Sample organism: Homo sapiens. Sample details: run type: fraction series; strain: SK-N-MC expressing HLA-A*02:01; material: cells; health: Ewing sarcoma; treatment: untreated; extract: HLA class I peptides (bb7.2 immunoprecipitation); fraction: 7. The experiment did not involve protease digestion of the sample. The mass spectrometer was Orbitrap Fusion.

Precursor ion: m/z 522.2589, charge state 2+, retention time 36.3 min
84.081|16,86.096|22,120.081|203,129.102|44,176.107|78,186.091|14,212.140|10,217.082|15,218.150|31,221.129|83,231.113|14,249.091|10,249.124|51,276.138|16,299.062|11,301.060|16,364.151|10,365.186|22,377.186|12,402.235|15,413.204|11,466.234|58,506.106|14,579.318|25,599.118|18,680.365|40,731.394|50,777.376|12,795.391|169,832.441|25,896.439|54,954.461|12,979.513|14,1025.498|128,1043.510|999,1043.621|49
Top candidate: FTDTITM(ox)KA (confident, 99%)
Modifications: oxidation on M7
Chemical formula: C45H74N10O16S
Calculated mass: 1042.5005 Da
Share of listed intensity explained: 81%
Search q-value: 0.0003
Measured neutral mass: 1042.503 Da
Residues the ladder does not order: none
Annotated peaks:
- 218.15: y(2)
- 365.19: y(3)
- 466.23: y(4)
- 579.32: y(5)
- 680.37: y(6)
- 795.39: y(7)
- 896.44: y(8)
- 249.12: b(2)
- 364.15: b(3)
- 954.46: b(8)
- 402.24: y(4)-CH4SO
- 731.39: y(7)-CH4SO
- 777.38: y(7)-H2O
- 832.44: y(8)-CH4SO
- 231.11: b(2)-H2O
- 221.13: a(2)
- 1043.51: precursor
- 377.19: int TM(ox)K
- 84.08: imm K-NH3
- 86.10: imm L/I
- 120.08: imm F